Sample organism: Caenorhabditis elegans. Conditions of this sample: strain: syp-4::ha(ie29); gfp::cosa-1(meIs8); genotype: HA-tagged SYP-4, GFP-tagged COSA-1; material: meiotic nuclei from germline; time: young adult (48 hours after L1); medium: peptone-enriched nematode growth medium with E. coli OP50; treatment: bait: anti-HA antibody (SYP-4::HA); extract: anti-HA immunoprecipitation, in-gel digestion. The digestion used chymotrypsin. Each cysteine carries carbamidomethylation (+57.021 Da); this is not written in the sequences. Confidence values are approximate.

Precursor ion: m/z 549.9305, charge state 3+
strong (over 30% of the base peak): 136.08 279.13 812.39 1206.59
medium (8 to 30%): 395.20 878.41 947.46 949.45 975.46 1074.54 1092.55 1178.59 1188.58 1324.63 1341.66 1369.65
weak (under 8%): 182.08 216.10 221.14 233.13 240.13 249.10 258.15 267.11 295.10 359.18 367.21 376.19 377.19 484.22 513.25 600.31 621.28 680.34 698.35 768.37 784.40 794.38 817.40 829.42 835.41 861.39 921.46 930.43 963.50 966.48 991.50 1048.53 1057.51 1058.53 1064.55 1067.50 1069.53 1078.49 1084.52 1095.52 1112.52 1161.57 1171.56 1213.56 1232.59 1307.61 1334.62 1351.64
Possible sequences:
- KEHPDRDLTNYPY, probable
Molecular formula: C73H106N20O24
Mass error: +0.5 ppm
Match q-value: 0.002
Protein: ATP synthase F(0) complex subunit B1, mitochondrial (asb-1, Q20053)
Location: 83-95
Neutral mass: 1646.770 Da
Order not fixed by the main ion series: K1-E2, P4-D7
Peaks accounted for: 182.08 y1 | 279.13 y2 | 258.15 b2 | 395.20 b3 | 878.41 b7 | 991.50 b8 | 1092.55 b9 | 1206.59 b10 | 1369.65 b11 | 240.13 b2-H2O | 377.19 b3-H2O | 861.39 b7-NH3 | 1074.54 b9-H2O | 1188.58 b10-H2O | 1351.64 b11-H2O | 367.21 a3 | 963.50 a8 | 1064.55 a9 | 1178.59 a10 | 1341.66 a11 | 216.10 internal-TN | 249.10 internal-EH-H2O | 267.11 internal-EH | 484.22 internal-PDRD | 698.35 internal-PDRDLT | 136.08 imm. Y